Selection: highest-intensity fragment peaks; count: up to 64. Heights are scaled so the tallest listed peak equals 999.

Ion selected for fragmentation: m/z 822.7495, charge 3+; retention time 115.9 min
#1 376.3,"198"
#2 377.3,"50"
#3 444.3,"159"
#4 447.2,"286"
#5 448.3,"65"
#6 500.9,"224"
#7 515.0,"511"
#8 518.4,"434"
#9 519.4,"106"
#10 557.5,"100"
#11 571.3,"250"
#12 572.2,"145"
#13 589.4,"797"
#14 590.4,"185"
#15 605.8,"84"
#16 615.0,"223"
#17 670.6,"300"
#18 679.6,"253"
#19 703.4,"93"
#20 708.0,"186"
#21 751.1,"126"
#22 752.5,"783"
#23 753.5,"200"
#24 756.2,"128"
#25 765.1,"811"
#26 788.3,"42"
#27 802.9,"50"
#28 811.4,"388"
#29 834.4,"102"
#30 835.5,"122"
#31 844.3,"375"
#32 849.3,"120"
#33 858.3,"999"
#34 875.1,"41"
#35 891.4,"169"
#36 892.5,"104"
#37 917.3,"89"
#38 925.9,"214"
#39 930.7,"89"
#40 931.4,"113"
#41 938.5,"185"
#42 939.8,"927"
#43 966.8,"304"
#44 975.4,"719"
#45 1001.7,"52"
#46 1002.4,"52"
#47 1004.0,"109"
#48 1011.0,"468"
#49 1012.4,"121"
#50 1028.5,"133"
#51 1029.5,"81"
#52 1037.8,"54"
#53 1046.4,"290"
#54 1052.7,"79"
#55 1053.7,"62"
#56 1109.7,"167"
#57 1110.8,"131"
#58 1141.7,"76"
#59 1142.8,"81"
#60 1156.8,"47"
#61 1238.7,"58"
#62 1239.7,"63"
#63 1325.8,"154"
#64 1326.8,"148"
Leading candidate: (tmt)-VDQMMGHLSEGNWYAAAK(tmt) (confidence 99%)
Monoisotopic mass: 2465.2237 Da | Bond coverage: 15 of 17 | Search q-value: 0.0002 | Protein's organism: Paratrimastix pyriformis | Observed mass: 2465.227 Da | Order not shown by the fragments: V1-D2, Q3-M4
Peak identities: 858.3 = b13^2 | 939.8 = b14^2 | 765.1 = b12^2 | 589.4 = y4 | 752.5 = y5 | 975.4 = b15^2 | 515.0 = b7^2 | 1011.0 = b16^2 | 518.4 = y3 | 1046.4 = b17^2 | 447.2 = y2 | 679.6 = b10^2 | 571.3 = y4-18 or b8^2 | 615.0 = b9^2 | 753.5 = y5 isotope | 376.3 = y1 | 708.0 = b11^2 | 590.4 = y4 isotope | 938.5 = y6 | 891.4 = b6 | 1109.7 = y8 | 444.3 = b2 | 1325.8 = y10 | 1326.8 = y10 isotope | 1028.5 = b7 | 1110.8 = y8 isotope | 1012.4 = y16^2 | 519.4 = y3 isotope | 892.5 = b6 isotope | 834.4 = b5 | 703.4 = b4 | 605.8 = b9-18^2 | 1029.5 = b7 isotope | 1052.7 = y7 | 1141.7 = b8 | 448.3 = y2 isotope | 1053.7 = y7 isotope | 1238.7 = y9 | 1001.7 = b16-18^2 | 377.3 = y1 isotope | 788.3 = y12^2

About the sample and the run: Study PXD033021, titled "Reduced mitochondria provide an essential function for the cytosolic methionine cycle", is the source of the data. Species: Paratrimastix pyriformis. Experimental condition: material: cells; tmt channels: differential centrifugation subcellular fractions (LOPIT). Protease for the digest: trypsin. Acquisition: CID on Orbitrap Fusion. Fragment m/z values are accurate only to about 0.5.